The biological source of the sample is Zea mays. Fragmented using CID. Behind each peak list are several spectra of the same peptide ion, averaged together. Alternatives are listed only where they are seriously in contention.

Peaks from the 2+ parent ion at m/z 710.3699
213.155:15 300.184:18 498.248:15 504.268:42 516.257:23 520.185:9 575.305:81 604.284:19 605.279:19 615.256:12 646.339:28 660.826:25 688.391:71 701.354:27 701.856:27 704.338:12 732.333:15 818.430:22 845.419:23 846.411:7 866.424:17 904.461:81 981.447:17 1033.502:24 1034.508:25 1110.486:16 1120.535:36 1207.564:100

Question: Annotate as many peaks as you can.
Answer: 504.268 = y(4) | 575.305 = y(5) +A | 688.391 = y(6) +I | 904.461 = y(8) +SE | 1033.502 = y(9) +E | 1120.535 = y(10) +S | 1207.564 = y(11) +S | 604.284 = y(11)++ | 660.826 = y(12)++ +L | 213.155 = b(2) +VL | 300.184 = b(3) +S | 516.257 = b(5) +SE | 732.333 = b(7) +SE | 845.419 = b(8) +I | 498.248 = b(5)-H2O | 704.338 = a(7) | 701.354 = prec-H2O++ | 701.856 = prec-NH3++ | 846.411 = b(8) isotope | 1034.508 = y(9) isotope

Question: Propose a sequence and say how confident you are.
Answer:
* VLSSESEIATVER | firm